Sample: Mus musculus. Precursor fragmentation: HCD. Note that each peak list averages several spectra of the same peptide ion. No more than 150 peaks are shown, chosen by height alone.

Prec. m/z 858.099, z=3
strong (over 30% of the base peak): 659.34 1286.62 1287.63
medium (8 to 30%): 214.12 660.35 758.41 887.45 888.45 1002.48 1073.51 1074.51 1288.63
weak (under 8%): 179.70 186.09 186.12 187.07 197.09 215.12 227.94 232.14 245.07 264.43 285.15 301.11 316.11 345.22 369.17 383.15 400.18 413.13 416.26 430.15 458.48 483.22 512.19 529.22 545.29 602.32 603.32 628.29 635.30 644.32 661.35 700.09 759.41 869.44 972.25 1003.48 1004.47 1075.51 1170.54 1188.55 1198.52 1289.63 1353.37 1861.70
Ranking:
1. EKSAVSC[Carbamidomethyl]LWAKVNPDEVGGEALGR (90%)
Monoisotopic mass: 2571.2751 Da
Intensity explained: 60%
Protein: Hemoglobin subunit beta-2 (Hbb-b2, P02089)
Stretches of unproven order: E1-P14, G23-R24
Peak assignments: 186.12 internal VN-CO; 187.07 internal GE; 214.12 internal VN; 215.12 internal VN iso1; 232.14 y2; 245.07 internal DE; 345.22 y3; 416.26 y4; 545.29 y5; 659.34 y7; 660.35 y7 iso1; 661.35 y7 iso2; 758.41 y8; 759.41 y8 iso1; 869.44 y9-H2O; 887.45 y9; 888.45 y9 iso1; 1002.48 y10; 1003.48 y10 iso1; 1286.62 prec++